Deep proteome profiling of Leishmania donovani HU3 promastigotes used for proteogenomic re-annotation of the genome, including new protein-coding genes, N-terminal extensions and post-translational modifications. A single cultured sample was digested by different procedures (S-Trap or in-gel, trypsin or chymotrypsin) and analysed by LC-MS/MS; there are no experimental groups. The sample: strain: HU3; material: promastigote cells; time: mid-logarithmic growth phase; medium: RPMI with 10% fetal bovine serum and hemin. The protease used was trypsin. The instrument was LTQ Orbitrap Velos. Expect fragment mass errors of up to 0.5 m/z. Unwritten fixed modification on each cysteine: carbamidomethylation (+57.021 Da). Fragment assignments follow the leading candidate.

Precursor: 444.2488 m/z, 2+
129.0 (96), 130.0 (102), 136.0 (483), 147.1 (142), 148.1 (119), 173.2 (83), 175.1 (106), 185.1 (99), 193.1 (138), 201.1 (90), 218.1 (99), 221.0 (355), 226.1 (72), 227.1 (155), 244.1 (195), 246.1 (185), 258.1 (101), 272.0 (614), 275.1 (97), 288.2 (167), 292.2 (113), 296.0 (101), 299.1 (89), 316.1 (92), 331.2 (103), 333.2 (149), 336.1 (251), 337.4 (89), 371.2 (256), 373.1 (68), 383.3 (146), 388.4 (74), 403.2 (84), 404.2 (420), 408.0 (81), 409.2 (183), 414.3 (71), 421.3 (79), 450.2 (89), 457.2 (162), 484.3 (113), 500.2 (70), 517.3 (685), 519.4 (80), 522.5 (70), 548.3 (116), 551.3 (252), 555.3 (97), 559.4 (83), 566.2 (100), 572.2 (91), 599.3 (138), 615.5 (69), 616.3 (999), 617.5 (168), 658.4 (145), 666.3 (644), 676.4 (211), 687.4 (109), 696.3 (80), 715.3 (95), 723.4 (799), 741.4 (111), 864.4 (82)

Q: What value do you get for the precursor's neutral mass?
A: The calculation (m/z − 1.00728) × 2 returns 886.483 Da.

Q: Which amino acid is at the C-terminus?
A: K = lysine.

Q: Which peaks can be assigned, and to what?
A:
147.1 → y1 +K
333.2 → y3 +GE
404.2 → y4 +A
517.3 → y5 +L
616.3 → y6 +V
715.3 → y7 +V
173.2 → b2 +DG
272.0 → b3 +V
371.2 → b4 +V
484.3 → b5 +L
555.3 → b6 +A
741.4 → b8 +GE
129.0 → y1-H2O
130.0 → y1-NH3
316.1 → y3-NH3
500.2 → y5-NH3
599.3 → y6-NH3
723.4 → b8-H2O
244.1 → a3
617.5 → y6 M+1

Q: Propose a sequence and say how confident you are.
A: DGVVLAGEK
Assignment confidence: 0.99